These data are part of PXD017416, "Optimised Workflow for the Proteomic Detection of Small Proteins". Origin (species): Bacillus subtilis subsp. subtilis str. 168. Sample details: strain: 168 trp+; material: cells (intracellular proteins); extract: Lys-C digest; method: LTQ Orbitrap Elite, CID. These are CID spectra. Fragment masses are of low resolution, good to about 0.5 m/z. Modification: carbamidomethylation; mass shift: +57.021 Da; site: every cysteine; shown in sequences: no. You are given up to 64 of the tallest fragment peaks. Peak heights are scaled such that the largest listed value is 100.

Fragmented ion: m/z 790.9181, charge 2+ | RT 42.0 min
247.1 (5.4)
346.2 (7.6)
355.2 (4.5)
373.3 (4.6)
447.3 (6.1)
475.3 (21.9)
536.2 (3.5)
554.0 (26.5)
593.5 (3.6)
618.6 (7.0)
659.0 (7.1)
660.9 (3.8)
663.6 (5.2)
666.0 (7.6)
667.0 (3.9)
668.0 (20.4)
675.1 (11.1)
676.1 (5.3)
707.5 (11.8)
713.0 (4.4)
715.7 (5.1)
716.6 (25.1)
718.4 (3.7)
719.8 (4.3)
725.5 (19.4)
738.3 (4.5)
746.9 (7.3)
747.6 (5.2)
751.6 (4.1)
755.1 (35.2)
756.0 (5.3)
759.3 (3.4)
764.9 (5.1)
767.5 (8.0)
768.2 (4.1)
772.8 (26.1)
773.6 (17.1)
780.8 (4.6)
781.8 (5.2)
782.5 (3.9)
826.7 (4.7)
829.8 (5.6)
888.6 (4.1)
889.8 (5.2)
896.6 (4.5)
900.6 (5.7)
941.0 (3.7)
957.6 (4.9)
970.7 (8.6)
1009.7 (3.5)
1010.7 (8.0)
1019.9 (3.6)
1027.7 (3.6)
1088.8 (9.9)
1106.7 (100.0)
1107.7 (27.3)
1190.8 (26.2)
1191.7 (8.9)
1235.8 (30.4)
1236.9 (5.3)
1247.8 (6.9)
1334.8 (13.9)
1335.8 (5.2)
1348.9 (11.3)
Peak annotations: 247.1 -> b2+ | 346.2 -> b3+ | 373.3 -> y4-H2O+ | 447.3 -> a4+ | 475.3 -> b4+ | 554.0 -> y10++ | 618.6 -> y11++ | 668.0 -> y12++ | 675.1 -> b12++ | 716.6 -> b13-H2O++ | 725.5 -> b13++ | 767.5 -> y7+ | 896.6 -> y8+ | 970.7 -> b8+ | 1010.7 -> b9-NH3+ | 1027.7 -> b9+ | 1106.7 -> y10+ | 1107.7 -> y10+ iso1 | 1190.8 -> b10+ | 1191.7 -> b10+ iso1 | 1235.8 -> y11+ | 1236.9 -> y11+ iso1 | 1247.8 -> b11+ | 1334.8 -> y12+ | 1335.8 -> y12+ iso1 | 1348.9 -> b12+
First choice: FVVEPLERGYGTTL
Conf.: very strong
PTMs: none
Molecular formula: C73H113N17O22
Mass error: -1.9 ppm
Share of listed intensity explained: 62%
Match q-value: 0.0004
Protein: DNA-directed RNA polymerase subunit alpha (rpoA, P20429)
Taxon: Bacillus subtilis
Termini: one end was not made by the enzyme
Order not shown by the fragments: F1-V2, P5-L6